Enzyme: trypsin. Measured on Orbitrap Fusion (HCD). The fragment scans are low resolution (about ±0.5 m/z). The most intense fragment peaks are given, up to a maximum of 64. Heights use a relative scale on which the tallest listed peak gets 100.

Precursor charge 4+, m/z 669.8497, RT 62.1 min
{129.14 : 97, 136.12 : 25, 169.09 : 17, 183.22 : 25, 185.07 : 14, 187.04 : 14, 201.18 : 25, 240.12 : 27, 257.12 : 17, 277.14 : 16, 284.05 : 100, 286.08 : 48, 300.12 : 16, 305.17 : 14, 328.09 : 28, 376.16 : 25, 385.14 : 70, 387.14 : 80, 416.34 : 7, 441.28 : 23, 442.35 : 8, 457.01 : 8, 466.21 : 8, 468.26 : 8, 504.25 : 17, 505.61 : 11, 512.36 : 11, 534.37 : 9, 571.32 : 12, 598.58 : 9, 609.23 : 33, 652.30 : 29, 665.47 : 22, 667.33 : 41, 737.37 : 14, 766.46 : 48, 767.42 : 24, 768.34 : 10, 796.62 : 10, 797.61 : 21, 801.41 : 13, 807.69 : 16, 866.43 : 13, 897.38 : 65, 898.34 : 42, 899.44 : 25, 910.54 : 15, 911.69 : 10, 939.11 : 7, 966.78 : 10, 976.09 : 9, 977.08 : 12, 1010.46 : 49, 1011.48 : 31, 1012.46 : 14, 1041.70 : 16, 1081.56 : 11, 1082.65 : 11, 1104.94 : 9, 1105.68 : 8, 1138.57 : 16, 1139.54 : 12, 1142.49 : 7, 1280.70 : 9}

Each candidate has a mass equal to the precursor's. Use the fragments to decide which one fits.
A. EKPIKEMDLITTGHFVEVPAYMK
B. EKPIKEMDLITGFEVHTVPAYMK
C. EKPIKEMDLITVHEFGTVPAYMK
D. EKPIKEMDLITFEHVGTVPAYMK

Answer C: EKPIKEMDLITVHEFGTVPAYMK. Ion matches (b and y): 15 for A, 15 for B, 19 for C and 16 for D.

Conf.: confident, 98%
Fragment assignments:
y3	441.28
y4	512.36
y5	609.23
y5(2+)	305.17
y8	866.43
y10	1142.49
y19(2+)	1104.94
y19(3+)	737.37
b4	468.26
y1-H2O	129.14
b2-H2O	240.12
b11-H2O	1280.70
prec-H2O(4+)	665.47
imm. Y	136.12
y3 iso1	442.35